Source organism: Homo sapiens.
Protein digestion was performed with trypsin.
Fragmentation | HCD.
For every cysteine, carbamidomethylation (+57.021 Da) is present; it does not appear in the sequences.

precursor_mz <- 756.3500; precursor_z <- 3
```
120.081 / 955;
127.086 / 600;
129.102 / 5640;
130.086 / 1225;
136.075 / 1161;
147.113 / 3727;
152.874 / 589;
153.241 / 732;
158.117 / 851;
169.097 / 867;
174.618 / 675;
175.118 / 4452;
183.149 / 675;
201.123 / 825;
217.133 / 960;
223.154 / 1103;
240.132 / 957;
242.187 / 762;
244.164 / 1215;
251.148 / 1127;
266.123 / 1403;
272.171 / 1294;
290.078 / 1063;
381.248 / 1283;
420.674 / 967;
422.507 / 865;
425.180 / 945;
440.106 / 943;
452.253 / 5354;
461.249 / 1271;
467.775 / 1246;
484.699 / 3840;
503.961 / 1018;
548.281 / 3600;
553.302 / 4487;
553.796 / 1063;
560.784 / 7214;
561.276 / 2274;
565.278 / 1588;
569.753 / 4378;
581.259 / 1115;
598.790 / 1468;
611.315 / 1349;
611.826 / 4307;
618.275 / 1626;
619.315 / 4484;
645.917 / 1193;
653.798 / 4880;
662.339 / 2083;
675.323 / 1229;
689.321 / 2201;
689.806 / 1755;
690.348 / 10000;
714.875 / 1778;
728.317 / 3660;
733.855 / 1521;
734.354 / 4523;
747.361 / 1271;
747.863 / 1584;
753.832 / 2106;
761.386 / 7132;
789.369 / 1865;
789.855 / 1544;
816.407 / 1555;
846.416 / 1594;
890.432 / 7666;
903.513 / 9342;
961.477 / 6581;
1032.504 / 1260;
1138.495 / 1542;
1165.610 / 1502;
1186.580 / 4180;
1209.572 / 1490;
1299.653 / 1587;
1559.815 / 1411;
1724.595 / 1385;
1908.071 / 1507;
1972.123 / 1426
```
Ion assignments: 175.12 (y1), 461.25 (y4), 548.28 (y5), 619.32 (y6), 690.35 (y7), 761.39 (y8), 890.43 (y9), 961.48 (y10), 1032.50 (y11), 565.28 (y12²⁺), 1186.58 (y13), 1299.65 (y14), 266.12 (b3), 484.70 (b9²⁺), 1138.50 (b11), 569.75 (b11²⁺), 618.28 (b12²⁺), 653.80 (b13²⁺), 689.32 (b14²⁺), 753.83 (b15²⁺), 789.37 (b16²⁺), 747.36 (y16-H2O²⁺), 747.86 (y16-NH3²⁺), 816.41 (y17-NH3²⁺), 169.10 (PA internal), 240.13 (PAA internal)
Leading candidate: AGHSEHHPDLGPAAEAAASQASR (confidence 99%)
Elemental formula: C93H143N33O34 | Precursor mass error: -8.5 ppm | Protein: Ubiquitin carboxyl-terminal hydrolase 19 (USP19, O94966) | Location: 1224-1246 | Order not fixed by the main ion series: A1-H3, S4-D9, Q20-S22